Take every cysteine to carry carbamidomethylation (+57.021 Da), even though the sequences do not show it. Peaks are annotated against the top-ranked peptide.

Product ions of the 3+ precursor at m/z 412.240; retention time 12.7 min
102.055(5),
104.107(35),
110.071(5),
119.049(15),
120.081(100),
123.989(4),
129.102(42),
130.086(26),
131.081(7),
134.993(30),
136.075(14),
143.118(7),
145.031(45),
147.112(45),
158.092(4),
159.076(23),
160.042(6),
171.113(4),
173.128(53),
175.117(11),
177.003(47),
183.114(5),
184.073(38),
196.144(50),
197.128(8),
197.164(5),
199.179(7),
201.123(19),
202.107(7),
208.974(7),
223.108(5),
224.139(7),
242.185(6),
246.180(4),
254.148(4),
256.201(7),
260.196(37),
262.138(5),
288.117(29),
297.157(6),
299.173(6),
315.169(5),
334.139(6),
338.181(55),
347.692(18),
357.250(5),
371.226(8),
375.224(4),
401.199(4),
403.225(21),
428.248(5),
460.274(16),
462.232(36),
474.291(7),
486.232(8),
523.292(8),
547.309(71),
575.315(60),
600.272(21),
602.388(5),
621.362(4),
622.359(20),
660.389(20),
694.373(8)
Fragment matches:
* 147.112 = y1+ +K
* 260.196 = y2+ +L
* 460.274 = y4+ +AE
* 547.309 = y5+ +S
* 660.389 = y6+ +L
* 315.169 = b3+ +KGE
* 462.232 = b4+ +F
* 575.315 = b5+ +L
* 129.102 = y1-H2O+
* 130.086 = y1-NH3+
* 242.185 = y2-H2O+
* 371.226 = y3-H2O+
* 297.157 = b3-H2O+
* 223.108 = b4-NH3++
* 288.117 = SAE internal
* 334.139 = GEF internal
* 401.199 = LSAE internal
* 102.055 = imm E
* 120.081 = imm F
Best match: KGEFLLSAELK
Certainty: 99%
Lower-ranked matches: none in contention
Calculated mass: 1233.6969 Da; Bond coverage: 7 of 10; From protein: Calponin-homology (CH) domain-containing protein (DDB_G0267974, Q55FS4); Protein positions: 575-585; Observed mass: 1233.698 Da; Residues the ladder does not order: K1-E3, A8-E9

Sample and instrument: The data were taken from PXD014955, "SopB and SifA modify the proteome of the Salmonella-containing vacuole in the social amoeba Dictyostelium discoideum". The study's record names Dictyostelium discoideum and Salmonella enterica subsp. enterica serovar Typhimurium str. 14028S. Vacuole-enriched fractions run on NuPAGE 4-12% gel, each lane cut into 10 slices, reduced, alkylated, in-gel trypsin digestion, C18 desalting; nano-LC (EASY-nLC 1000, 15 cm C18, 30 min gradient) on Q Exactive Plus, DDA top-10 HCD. The sample was digested using trypsin. The technique used to fragment the peptides was HCD.